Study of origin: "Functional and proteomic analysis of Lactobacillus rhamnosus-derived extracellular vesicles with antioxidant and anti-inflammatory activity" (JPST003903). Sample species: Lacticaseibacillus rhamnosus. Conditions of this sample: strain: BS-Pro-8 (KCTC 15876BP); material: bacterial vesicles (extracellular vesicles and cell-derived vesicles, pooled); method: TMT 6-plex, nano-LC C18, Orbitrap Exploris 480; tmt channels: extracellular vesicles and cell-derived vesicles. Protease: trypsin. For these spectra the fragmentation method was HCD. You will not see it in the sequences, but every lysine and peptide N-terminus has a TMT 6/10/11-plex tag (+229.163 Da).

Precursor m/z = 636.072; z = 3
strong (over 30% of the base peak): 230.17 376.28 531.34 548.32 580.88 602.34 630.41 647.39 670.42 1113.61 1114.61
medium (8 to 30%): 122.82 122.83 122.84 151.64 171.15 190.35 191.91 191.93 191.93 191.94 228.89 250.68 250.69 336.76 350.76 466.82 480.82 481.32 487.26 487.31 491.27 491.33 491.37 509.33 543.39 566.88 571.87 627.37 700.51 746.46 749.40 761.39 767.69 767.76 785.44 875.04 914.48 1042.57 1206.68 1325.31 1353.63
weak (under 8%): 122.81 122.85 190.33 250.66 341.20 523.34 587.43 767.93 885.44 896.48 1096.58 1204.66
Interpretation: KIPYTVVVGDK
P(correct): 0.99
Molecular formula: C81[13C]12H155N16[15N]3O22
Calculated monoisotopic mass: 1905.1908 Da
Bonds covered: 8 of 10
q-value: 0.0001
Protein: Threonine--tRNA ligase (thrS, A0AAP8J2L2)
Measured neutral mass: 1905.194 Da
Stretches of unproven order: P3-Y4, G9-D10
Labelled peaks:
cleaved tag 230.17
b2 2+ 350.76
y1 376.28
b4 2+ 480.82
b5 2+ 531.34
y3 548.32
b6-H2O 2+ 571.87
b6 2+ 580.88
b1 587.43
b7 2+ 630.41
y4 647.39
b2 700.51
y5 746.46
y9 1206.68
Another precursor seems to contribute: GSLDFFK/2 at m/z 636.37, with b3 487.31, y2 523.34, b4 602.34, y3 670.42, b5 749.40, y4 785.44, b6 896.48